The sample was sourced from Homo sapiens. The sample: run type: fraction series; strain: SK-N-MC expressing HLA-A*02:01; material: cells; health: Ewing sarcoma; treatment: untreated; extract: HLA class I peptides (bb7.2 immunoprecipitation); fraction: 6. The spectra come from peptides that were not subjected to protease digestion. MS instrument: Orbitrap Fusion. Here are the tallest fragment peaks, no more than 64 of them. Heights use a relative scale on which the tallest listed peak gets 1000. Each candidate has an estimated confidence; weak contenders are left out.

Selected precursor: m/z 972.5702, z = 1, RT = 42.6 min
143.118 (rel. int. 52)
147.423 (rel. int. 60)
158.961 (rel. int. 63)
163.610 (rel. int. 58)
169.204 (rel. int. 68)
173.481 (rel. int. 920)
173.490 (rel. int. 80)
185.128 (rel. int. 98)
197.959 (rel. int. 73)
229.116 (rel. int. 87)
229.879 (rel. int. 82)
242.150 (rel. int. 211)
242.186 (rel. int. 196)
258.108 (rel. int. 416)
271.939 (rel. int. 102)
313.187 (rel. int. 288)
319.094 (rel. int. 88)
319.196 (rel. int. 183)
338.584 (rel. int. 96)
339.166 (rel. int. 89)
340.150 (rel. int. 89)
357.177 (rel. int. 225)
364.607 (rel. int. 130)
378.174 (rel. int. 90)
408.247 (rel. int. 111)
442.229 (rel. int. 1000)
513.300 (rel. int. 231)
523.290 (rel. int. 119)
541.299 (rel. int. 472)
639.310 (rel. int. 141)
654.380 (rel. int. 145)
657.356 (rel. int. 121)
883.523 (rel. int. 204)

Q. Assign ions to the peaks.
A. [(319.196, "y3"), (185.128, "b2"), (313.187, "b3"), (442.229, "b4"), (541.299, "b5"), (654.380, "b6"), (883.523, "b8"), (523.290, "b5-18"), (513.300, "a5"), (339.166, "QEV-18 internal"), (357.177, "QEV internal")]

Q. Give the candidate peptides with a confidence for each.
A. ALQEVLKTA
Match confidence: high, 99%